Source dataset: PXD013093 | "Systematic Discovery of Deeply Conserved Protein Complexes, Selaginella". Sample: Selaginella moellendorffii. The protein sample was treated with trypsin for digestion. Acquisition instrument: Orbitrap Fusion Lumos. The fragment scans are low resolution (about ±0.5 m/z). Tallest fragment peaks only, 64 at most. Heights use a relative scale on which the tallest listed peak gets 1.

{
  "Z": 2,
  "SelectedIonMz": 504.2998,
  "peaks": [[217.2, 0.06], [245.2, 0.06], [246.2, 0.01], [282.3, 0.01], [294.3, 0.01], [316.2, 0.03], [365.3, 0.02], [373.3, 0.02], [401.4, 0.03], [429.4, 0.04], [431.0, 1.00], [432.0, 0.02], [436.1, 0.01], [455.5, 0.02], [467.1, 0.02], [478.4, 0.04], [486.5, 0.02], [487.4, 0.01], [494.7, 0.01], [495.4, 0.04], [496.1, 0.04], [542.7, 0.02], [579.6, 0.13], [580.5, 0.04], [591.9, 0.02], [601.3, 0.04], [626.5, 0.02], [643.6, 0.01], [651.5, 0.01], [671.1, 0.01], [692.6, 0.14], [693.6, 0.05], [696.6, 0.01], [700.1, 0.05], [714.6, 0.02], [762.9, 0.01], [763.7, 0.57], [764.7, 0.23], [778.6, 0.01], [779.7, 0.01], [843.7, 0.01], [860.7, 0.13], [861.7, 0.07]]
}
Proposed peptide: FPALTLAFK - secure, 99%
Modified residues: none | Molecular formula: C51H78N10O11 | Mass error: -0.1 ppm | Share of listed intensity explained: 82% | Backbone bonds with an ion: 5 of 8 | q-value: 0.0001 | Taxon: Selaginella moellendorffii | Order not shown by the fragments: L6-K9
Ion assignments: a2+ (217.2); b2+ (245.2); b3+ (316.2); a4+ (401.4); b4+ (429.4); y8++ (431.0); y4+ (478.4); precursor-H2O++ (495.4); y5+ (579.6); y5+ isotope (580.5); y6+ (692.6); y6+ isotope (693.6); y7+ (763.7); y7+ isotope (764.7); y8+ (860.7)